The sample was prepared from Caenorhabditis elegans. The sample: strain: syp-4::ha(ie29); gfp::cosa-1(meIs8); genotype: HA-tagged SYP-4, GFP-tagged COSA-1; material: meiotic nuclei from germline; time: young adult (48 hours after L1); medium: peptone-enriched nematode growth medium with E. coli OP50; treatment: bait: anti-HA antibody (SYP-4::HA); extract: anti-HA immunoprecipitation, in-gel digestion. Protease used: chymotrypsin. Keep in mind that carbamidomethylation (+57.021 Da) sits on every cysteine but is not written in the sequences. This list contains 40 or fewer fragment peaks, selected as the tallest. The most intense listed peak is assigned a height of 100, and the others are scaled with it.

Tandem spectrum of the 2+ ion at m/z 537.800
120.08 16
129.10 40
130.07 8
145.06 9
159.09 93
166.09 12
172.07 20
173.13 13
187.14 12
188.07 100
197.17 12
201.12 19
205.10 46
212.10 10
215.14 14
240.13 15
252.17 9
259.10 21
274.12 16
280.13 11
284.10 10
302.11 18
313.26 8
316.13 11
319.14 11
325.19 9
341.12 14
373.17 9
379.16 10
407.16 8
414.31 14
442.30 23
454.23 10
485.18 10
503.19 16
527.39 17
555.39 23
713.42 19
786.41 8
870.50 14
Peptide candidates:
* KVTIIGSGNW 90%
Elemental formula: C49H79N13O14
Monoisotopic mass: 1073.5869 Da
Bonds covered: 4 of 9
Source protein: Probable glycerol-3-phosphate dehydrogenase 2 (gpdh-2, P34517)
Position in protein: 37-46
Protein's organism: Caenorhabditis elegans
Precursor neutral mass: 1073.585 Da
Specificity: one end was not made by the enzyme
Order taken from the database: K1-I4, G6-G8
Fragment ions: 159.09: imm W, 205.10: y1, 259.10: int(SGN), 302.11: y2-NH3, 316.13: int(GSGN), 319.14: y2, 414.31: a4, 442.30: b4, 503.19: y5-NH3, 527.39: a5, 555.39: b5, 870.50: b9